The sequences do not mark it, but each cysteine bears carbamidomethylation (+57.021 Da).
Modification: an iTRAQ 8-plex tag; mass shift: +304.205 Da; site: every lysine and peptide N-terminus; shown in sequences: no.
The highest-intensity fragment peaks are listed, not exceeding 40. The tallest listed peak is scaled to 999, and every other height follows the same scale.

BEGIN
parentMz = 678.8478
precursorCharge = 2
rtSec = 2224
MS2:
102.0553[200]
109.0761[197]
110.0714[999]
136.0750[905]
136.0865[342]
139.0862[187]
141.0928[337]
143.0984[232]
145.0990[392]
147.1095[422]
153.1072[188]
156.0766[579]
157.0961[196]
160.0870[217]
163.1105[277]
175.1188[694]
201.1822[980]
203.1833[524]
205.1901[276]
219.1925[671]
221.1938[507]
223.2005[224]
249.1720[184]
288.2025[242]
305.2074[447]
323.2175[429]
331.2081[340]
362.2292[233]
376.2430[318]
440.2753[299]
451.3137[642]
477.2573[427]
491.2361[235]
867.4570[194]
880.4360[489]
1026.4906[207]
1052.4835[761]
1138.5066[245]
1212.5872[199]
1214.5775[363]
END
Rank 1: GDFCIEVGR - almost certain
Formula: C51[13C]7H93N16[15N]O18S; Matched intensity: 16%; Bond coverage: 4 of 8
Assigned peaks: y1 at 175.1188, y3 at 331.2081, y7 at 880.4360, b1 at 362.2292, b2 at 477.2573, b6 at 1026.4906, imm E at 102.0553

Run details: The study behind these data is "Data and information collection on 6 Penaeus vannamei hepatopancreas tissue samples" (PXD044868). The material is from Penaeus vannamei. The sample: material: hepatopancreas; treatment: white spot syndrome virus infection; time: 12 h post infection. enzyme=trypsin. Which instrument? Q Exactive HF.